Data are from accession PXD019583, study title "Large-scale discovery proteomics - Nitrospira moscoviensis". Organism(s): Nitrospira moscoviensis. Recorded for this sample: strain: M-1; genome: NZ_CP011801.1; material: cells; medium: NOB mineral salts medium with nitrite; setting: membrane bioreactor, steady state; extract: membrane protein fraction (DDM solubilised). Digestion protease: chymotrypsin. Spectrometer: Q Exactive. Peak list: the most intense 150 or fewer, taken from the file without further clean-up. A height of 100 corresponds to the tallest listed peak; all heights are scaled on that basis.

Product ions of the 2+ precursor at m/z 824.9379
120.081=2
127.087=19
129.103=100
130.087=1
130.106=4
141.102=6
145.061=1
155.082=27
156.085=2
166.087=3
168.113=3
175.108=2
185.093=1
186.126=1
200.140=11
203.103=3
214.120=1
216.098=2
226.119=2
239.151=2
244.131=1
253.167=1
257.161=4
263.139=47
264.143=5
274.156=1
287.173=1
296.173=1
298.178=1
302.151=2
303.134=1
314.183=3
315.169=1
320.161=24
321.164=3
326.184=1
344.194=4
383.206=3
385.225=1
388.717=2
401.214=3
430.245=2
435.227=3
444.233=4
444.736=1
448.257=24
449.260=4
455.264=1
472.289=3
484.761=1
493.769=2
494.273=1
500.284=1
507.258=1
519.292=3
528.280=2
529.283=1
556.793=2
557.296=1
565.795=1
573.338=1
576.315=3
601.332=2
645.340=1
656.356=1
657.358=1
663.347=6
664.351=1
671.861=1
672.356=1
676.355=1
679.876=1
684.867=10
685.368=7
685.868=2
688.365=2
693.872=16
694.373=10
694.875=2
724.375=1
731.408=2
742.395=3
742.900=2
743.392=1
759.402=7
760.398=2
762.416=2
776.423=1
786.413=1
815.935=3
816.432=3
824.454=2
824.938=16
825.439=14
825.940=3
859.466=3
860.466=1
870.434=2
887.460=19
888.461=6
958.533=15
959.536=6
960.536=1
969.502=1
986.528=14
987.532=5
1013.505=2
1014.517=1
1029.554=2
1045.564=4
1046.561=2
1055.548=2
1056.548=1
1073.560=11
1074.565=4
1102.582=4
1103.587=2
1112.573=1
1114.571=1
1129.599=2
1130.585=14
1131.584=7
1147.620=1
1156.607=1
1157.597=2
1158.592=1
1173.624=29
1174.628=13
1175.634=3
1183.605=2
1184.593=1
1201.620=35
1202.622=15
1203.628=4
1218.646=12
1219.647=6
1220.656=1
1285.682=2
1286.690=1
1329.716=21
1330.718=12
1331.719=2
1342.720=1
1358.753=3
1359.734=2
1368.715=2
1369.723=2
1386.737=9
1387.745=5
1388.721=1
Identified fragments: 263.14 [y2+], 1201.62 [b12+], 1173.62 [a12+], 155.08 [internal GP], 320.16 [y3+], 448.26 [y4+], 1329.72 [b13+], 127.09 [internal GP-CO], 887.46 [b8+], 824.94 [prec++], 693.87 [b14++], 1202.62 [b12+ iso1], 958.53 [a9+], 1130.59 [b11+], 986.53 [b9+], 825.44 [prec++ iso1], 1174.63 [a12+ iso1], 1330.72 [b13+ iso1], 200.14 [internal AK], 1073.56 [b10+], 684.87 [b14-H2O++], 694.37 [b14++ iso1], 1386.74 [b14+], 759.40 [b7+], 685.37 [b14-H2O++ iso1], 1131.58 [b11+ iso1], 663.35 [y7+], 888.46 [b8+ iso1], 959.54 [a9+ iso1], 987.53 [b9+ iso1], 264.14 [y2+ iso1], 1387.75 [b14+ iso1], 344.19 [internal SGAK], 449.26 [y4+ iso1], 1102.58 [a11+], 1074.57 [b10+ iso1], 444.23 [b8++], 257.16 [internal GAK], 1203.63 [b12+ iso2], 1045.56 [a10+], 859.47 [a8+], 314.18 [internal GAKG], 166.09 [y1+], 472.29 [b4+], 203.10 [b2+], 321.16 [y3+ iso1], 576.32 [y6+], 742.40 [b15++], 816.43 [prec-NH3++], 519.29 [y5+], 435.23 [b8-H2O++], 1175.63 [a12+ iso2], 825.94 [prec++ iso2], 815.94 [prec-H2O++], 120.08 [imm(F)], 685.87 [b14-H2O++ iso2], 694.88 [b14++ iso2], 760.40 [b7+ iso1], 1331.72 [b13+ iso2], 601.33 [b5+], 175.11 [a2+], 1055.55 [b10-H2O+], 1103.59 [a11+ iso1], 216.10 [internal SGA], 430.25 [y4-H2O+], 1369.72 [b14-H2O+ iso1], 226.12 [internal VSG-H2O], 493.77 [b9++], 688.37 [b6+], 1368.72 [b14-H2O+], 731.41 [a7+], 870.43 [b8-NH3+], 556.79 [b11-H2O++], 302.15 [y3-H2O+], 528.28 [b10-H2O++], 1183.61 [b12-H2O+], 1046.56 [a10+ iso1], 742.90 [b15++ iso1], 156.09 [internal GP iso1], 762.42 [y8+], 500.28 [internal TLRE], 185.09 [b2-H2O+], 1184.59 [b12-NH3+], 1056.55 [b10-H2O+ iso1], 145.06 [internal SG], 315.17 [internal QVS], 960.54 [a9+ iso2], 557.30 [b11-H2O++ iso1], 244.13 [internal VSG], 645.34 [y7-H2O+], 573.34 [a5+], 484.76 [b9-H2O++], 186.13 [internal KG], 298.18 [b3-H2O+], 664.35 [y7+ iso1], 444.74 [b8++ iso1], 455.26 [b4-NH3+], 860.47 [a8+ iso1], 565.80 [b11++], 969.50 [b9-NH3+], 1112.57 [b11-H2O+], 494.27 [b9++ iso1], 656.36 [b13-H2O++]
First choice: TTLRESAQVSGAKGPF [99%]
Theoretical neutral mass: 1647.8580 Da
Error: +1.9 ppm
Intensity explained: 77%
Bonds covered: 13 of 15
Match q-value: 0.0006
From protein: Putative Vitamin B12 transporter BtuB (NITMOv2_1830, A0A0K2GBC1)
Taxon: Nitrospira moscoviensis
Residues whose order the peaks leave open: L3-R4